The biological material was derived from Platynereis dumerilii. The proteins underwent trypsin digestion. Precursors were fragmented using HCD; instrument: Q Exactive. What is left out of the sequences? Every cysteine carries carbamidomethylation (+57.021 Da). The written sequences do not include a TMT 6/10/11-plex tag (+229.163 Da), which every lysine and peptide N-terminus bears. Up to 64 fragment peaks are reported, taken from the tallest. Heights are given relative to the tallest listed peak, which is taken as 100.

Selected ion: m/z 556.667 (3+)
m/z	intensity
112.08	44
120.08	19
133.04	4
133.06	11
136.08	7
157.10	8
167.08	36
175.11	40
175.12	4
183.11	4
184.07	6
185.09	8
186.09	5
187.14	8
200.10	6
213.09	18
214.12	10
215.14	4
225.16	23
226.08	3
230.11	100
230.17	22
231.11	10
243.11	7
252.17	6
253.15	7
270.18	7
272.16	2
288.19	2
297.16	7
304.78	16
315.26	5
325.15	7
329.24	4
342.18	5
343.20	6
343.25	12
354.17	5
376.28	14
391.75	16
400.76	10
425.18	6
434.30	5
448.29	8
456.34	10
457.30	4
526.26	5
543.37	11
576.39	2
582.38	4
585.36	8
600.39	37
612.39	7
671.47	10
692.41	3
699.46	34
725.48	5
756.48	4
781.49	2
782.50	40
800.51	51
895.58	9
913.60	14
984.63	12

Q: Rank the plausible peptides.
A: LLSGVTIAQGGVLPN
Estimated confidence: 0.99

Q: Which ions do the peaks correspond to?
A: 133.06 y1, 230.11 y2, 343.20 y3, 343.25 b1, 456.34 b2, 543.37 b3, 600.39 b4, 699.46 b5, 800.51 b6, 913.60 b7, 984.63 b8, 213.09 y2-17, 582.38 b4-18, 782.50 b6-18, 895.58 b7-18, 315.26 a1, 671.47 a5, 157.10 int GV, 186.09 int QG, 187.14 int TI-28, 200.10 int AQ, 214.12 int GGV, 215.14 int TI, 243.11 int QGG, 270.18 int GVL, 342.18 int QGGV, 230.17 cleaved tag